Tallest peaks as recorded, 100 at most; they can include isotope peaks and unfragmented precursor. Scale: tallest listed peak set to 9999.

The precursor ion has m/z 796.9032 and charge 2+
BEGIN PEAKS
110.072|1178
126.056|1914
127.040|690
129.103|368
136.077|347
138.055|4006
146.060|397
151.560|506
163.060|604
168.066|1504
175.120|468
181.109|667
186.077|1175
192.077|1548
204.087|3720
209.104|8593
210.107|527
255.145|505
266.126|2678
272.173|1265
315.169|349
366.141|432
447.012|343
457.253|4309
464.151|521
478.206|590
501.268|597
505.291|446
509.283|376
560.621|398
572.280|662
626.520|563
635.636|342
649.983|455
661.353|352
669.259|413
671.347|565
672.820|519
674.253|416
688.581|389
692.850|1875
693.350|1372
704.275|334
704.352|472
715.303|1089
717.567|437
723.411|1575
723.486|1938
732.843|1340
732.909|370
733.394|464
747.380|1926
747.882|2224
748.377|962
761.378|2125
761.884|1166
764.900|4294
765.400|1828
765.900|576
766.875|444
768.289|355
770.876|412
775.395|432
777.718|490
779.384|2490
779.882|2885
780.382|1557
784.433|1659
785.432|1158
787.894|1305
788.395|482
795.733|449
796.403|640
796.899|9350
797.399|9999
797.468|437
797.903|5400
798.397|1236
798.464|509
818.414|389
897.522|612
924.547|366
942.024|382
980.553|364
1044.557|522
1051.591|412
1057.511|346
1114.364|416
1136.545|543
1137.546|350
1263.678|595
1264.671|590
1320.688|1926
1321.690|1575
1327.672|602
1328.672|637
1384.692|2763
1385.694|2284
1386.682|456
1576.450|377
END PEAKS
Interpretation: AHGPDAM[+15.9949]ILVDGQPR
Confidence: high, 99%
PTMs: oxidation on M7
Molecular formula: C67H109N21O22S
Precursor mass error: +8.9 ppm
Explained intensity: 61%
Source protein: NT-3 growth factor receptor (NTRK3, Q16288)
Species: Homo sapiens
Order not fixed by the main ion series: P4-D5, G12-Q13
Interpreted peaks:
797.40: p++ 13C
796.90: p++
209.10: b2+
797.90: p++ 13C2
457.25: y4+
764.90: p-CH4SO++
1384.69: y13+
266.13: b3+
1385.69: y13+ 13C
761.38: y14++
1320.69: y13-CH4SO+
692.85: y13++
765.40: p-CH4SO++ 13C
784.43: y7+
1321.69: y13-CH4SO+ 13C
693.35: y13++ 13C
787.89: p-H2O++
272.17: y2+
798.40: p++ 13C3
110.07: immonium H
761.88: y14++ 13C
785.43: y7+ 13C
181.11: a2+
572.28: y5+
1328.67: y12+ 13C
897.52: y8+
1327.67: y12+
1263.68: y12-CH4SO+
478.21: b5+
1264.67: y12-CH4SO+ 13C
765.90: p-CH4SO++ 13C2
671.35: y6+
1136.55: b11+
210.11: b2+ 13C
1044.56: y9+
255.15: y2-NH3+
788.40: p-H2O++ 13C
175.12: y1+
1051.59: y10-CH4SO+
980.55: y9-CH4SO+
1137.55: b11+ 13C

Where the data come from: Sampled organism(s): Homo sapiens. The sample: strain: SH-SY5Y; material: cells; genotype: tetracycline-inducible TrkA expression, induced; treatment: NGF, unstimulated control (SILAC mix); method: Q Exactive, triple SILAC labelling; extract: TrkA interactome pull-down; silac time points: 0, 5, 10 min. Digestion: trypsin. Frag. method: HCD.